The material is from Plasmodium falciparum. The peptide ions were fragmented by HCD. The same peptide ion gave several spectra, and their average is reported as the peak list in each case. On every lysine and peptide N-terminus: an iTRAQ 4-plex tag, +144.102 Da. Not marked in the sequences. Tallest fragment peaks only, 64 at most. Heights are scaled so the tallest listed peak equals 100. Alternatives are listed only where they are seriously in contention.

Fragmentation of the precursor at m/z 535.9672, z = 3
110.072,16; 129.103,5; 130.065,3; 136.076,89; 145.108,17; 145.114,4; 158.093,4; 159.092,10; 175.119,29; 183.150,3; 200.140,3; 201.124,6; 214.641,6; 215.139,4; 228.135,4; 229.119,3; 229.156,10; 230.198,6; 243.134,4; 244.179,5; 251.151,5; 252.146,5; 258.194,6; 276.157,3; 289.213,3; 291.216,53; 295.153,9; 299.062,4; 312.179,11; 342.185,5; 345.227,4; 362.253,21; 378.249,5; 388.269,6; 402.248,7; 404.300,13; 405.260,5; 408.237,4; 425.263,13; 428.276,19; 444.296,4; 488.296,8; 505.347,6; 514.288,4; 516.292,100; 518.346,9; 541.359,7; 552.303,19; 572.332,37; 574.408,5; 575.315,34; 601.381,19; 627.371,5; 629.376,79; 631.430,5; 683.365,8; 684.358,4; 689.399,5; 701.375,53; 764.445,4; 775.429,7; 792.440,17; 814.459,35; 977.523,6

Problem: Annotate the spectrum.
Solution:
y1: 175.119
y2: 312.179
y3: 425.263
y4: 572.332
y5: 701.375
y6: 814.459
y7: 977.523
b1: 244.179
b2: 345.227
b3: 402.248
b4: 516.292
b5: 629.376
b6: 792.440
y1-NH3: 158.093
y2-NH3: 295.153
y3-NH3: 408.237
y5-H2O: 683.365
y5-H2O++: 342.185
a4: 488.296
a5: 601.381
a6: 764.445
internal-NL-CO: 200.140
internal-IE-CO: 215.139
internal-NL: 228.135
internal-IE: 243.134
internal-LH: 251.151
H immonium: 110.072
Y immonium: 136.076
intact tag: 145.108
y5-H2O M+1: 684.358

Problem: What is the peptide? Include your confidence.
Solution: VTGNLYIEFLHR
Confidence: secure
Close rivals: none in contention

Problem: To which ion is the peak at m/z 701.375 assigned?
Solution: m/z 701.375 is assigned as y5, that is, the last 5 residues (EFLHR), charge 1+.